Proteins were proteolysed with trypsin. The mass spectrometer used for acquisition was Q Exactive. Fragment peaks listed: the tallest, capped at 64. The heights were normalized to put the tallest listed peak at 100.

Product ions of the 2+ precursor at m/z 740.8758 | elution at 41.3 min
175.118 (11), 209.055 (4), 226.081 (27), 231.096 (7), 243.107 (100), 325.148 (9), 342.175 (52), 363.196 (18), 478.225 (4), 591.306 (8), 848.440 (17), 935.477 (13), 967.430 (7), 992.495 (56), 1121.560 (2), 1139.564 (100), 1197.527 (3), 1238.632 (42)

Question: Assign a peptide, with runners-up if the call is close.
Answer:
- NQVFGSGTVLDTSR - 0.99

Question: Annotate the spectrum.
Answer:
175.118 y1
226.081 b2-NH3
243.107 b2
325.148 b3-NH3
342.175 b3
363.196 y3
478.225 y4
591.306 y5
848.440 y8
935.477 y9
992.495 y10
1121.560 y11-H2O
1139.564 y11
1238.632 y12

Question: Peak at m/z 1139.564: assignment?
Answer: Ion: y11. m/z: 1139.564. Corresponds to the last 11 residues (FGSGTVLDTSR), charge 1+.